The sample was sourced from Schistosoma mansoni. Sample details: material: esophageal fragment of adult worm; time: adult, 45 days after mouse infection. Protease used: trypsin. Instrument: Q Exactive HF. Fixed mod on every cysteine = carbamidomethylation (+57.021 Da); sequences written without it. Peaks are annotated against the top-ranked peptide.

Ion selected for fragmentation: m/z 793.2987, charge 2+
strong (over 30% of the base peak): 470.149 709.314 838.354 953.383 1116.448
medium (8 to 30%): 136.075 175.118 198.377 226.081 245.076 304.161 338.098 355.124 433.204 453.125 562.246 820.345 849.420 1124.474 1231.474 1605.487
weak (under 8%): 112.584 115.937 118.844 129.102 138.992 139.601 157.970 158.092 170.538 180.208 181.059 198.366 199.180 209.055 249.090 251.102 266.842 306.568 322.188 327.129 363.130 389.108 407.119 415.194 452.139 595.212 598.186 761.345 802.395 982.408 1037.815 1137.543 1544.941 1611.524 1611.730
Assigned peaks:
  136.075 imm. Y
  158.092 y1-NH3
  175.118 y1
  209.055 b2-NH3
  226.081 b2
  245.076 ED internal
  304.161 y2
  327.129 a3
  338.098 b3-NH3
  355.124 b3
  415.194 y3-H2O
  433.204 y3
  452.139 b4-H2O
  453.125 b4-NH3
  470.149 b4
  562.246 y4
  709.314 y5
  820.345 y6-H2O
  838.354 y6
  953.383 y7
  1116.448 y8
  1231.474 y9
Best candidate: [-17.0265]-QNEDYDEFEEER
Assignment confidence: 0.99
Alternative assignments: none
Modifications: cyclisation to pyroglutamate on the N-terminus | Elemental formula: C66H88N16O30 | Theoretical neutral mass: 1584.5852 Da | Mass error: -1.5 ppm | Intensity explained: 73% | Backbone bonds with an ion: 10 of 11 | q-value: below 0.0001 | Protein's organism: Schistosoma mansoni | Precursor neutral mass: 1584.583 Da | Residues the ladder does not order: Q1-N2